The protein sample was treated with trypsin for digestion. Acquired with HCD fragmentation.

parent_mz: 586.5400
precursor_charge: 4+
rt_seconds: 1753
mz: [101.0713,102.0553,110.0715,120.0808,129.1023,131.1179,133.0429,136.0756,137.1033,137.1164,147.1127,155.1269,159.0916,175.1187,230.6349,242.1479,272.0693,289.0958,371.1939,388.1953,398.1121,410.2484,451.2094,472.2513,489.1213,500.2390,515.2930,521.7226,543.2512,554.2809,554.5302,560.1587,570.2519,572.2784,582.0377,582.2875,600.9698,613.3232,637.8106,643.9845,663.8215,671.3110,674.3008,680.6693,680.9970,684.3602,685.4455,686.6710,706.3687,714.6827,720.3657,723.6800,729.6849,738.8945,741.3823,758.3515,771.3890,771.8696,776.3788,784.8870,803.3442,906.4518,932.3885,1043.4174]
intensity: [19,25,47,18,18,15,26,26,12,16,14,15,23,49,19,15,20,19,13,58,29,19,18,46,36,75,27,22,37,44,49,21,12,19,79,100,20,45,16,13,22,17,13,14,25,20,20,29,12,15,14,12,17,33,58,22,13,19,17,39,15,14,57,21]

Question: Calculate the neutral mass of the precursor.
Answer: 2342.131 Da, the result of (m/z minus 1.00728) times 4.

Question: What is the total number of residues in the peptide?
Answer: Length: 17 residues.

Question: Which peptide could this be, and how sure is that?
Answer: ERQEQLEREQLEWERER - confident, 99%

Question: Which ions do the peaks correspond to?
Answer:
m/z 101.0713: immonium Q
m/z 102.0553: a1
m/z 159.0916: immonium W
m/z 175.1187: y1
m/z 230.6349: y3^2+
m/z 371.1939: int EQL
m/z 388.1953: y5^2+
m/z 543.2512: b4
m/z 554.2809: y16^4+
m/z 554.5302: y16^4+ isotope
m/z 572.2784: y4-17
m/z 582.0377: prec-18^4+
m/z 582.2875: prec-17^4+
m/z 600.9698: y13^3+
m/z 637.8106: y9^2+
m/z 643.9845: y14^3+
m/z 663.8215: b10^2+
m/z 671.3110: b5
m/z 680.6693: b15^3+
m/z 686.6710: y15^3+
m/z 720.3657: b11^2+
m/z 723.6800: b16^3+
m/z 758.3515: y5-17
m/z 771.8696: y11-17^2+
m/z 776.3788: b12-17^2+
m/z 784.8870: b12^2+